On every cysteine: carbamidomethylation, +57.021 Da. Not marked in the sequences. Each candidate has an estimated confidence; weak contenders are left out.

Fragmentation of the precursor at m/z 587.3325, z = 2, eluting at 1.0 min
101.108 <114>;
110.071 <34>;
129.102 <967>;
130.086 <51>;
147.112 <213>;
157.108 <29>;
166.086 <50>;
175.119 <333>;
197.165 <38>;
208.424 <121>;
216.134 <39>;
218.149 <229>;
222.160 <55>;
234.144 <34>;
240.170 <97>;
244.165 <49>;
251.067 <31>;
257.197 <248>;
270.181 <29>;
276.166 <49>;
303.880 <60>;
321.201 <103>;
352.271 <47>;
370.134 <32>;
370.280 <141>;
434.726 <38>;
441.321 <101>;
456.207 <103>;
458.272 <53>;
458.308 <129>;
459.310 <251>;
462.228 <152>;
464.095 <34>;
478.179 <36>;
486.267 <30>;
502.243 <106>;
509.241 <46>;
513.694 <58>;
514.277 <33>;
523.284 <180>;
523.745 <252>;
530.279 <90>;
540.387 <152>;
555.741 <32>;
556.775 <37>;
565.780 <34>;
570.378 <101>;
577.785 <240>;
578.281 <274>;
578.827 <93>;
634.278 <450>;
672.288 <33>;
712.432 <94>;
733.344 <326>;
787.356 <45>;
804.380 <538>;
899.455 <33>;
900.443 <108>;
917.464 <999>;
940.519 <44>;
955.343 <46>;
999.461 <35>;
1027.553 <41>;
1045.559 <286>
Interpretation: KKLAVGDNNSK - very strong
Source protein: Ras GTPase-activating-like protein IQGAP1 (IQGAP1, P46940); Position in protein: 674-684; Taxon: Homo sapiens; Residues whose order the peaks leave open: G6-D7
Annotation: {"a1": 101.108, "y1-H2O": 129.102, "y1-NH3": 130.086, "y1": 147.112, "y2-H2O": 216.134, "y2": 234.144, "b2-NH3": 240.170, "b2": 257.197, "b3-H2O": 352.271, "b3": 370.280, "b4": 441.321, "y4": 462.228, "b10²⁺": 514.277, "y10²⁺": 523.284, "b5": 540.387, "y6": 634.278, "b7": 712.432, "y7": 733.344, "y8-NH3": 787.356, "y8": 804.380, "y9-H2O": 899.455, "y9-NH3": 900.443, "y9": 917.464, "b9": 940.519, "b10": 1027.553, "y10": 1045.559}

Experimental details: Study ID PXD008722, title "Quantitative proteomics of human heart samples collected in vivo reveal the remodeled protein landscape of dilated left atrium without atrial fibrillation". The specimen is from Homo sapiens. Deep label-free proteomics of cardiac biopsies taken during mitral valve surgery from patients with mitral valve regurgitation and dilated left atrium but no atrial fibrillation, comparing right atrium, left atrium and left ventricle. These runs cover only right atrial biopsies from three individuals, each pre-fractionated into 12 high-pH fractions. Sample conditions: material: right atrium biopsy; clinical group: mitral valve regurgitation; fraction: 2. The sample was digested using trypsin. Instrument: Q Exactive (fragmentation by HCD).